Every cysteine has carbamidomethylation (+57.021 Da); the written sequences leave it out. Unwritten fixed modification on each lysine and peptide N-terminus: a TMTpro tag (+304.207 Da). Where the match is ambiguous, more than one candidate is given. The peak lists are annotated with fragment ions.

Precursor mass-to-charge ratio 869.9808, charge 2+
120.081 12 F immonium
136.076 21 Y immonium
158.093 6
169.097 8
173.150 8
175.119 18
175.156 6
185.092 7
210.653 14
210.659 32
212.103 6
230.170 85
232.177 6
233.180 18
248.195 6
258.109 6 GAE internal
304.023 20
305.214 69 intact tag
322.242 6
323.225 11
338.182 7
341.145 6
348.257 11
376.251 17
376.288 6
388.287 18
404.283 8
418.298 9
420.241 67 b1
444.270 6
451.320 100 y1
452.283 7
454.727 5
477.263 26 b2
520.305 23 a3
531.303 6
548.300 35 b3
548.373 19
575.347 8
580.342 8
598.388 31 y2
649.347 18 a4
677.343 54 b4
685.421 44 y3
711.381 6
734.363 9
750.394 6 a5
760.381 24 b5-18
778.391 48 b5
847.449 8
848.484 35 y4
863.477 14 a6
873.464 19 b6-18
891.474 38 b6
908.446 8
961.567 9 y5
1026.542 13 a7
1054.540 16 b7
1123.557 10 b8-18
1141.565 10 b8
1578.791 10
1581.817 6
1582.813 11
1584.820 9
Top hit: DGAETLYSFK (prob. 99%)
Modifications: only the fixed ones; Molecular formula: C67[13C]14H125N13[15N]4O24; Calculated monoisotopic mass: 1737.9434 Da; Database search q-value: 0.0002; Order not shown by the fragments: none

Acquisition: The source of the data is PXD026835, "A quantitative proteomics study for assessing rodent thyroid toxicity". The biological material was derived from Rattus norvegicus. Conditions of this sample: strain: Wistar (RjHan:WI), male; material: liver; fraction: 1. Proteins were cut into peptides with trypsin. The peptide ions were fragmented by HCD; the mass spectrometer was Q Exactive HF.